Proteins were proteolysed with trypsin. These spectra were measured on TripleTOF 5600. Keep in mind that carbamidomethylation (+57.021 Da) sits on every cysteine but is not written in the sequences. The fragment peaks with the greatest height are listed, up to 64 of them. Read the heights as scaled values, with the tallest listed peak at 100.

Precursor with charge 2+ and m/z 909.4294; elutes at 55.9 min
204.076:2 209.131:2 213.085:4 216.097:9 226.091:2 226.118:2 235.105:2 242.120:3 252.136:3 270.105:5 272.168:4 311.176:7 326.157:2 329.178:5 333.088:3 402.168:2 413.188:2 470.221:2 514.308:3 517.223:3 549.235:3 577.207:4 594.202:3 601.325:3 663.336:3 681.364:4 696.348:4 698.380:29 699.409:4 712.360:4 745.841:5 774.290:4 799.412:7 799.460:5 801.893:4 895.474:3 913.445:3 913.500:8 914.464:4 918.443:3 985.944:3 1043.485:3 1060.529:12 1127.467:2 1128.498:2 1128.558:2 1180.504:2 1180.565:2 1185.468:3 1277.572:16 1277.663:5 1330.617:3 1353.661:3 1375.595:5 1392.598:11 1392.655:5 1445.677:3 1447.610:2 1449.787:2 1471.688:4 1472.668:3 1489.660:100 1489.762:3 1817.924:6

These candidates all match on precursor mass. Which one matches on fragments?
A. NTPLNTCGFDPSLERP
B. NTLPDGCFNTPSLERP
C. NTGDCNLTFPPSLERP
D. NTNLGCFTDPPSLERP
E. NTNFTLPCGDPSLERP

Option B. Looking at matched b and y ions, we get 7 for A, 11 for B, 6 for C, 6 for D and 6 for E.

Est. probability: 99%
Peak assignments: y2 272.168, y4 514.308, y5 601.325, y6 698.380, y7 799.412, y9 1060.529, y11 1277.572, y12 1392.598, y13 1489.660, y14^2 801.893, b2 216.097, b3 329.178, y6-NH3 681.364, y8-H2O 895.474, y9-NH3 1043.485, y12-NH3 1375.595, y13-H2O 1471.688, y13-NH3 1472.668, b3-H2O 311.176, int PD 213.085, int PDG 270.105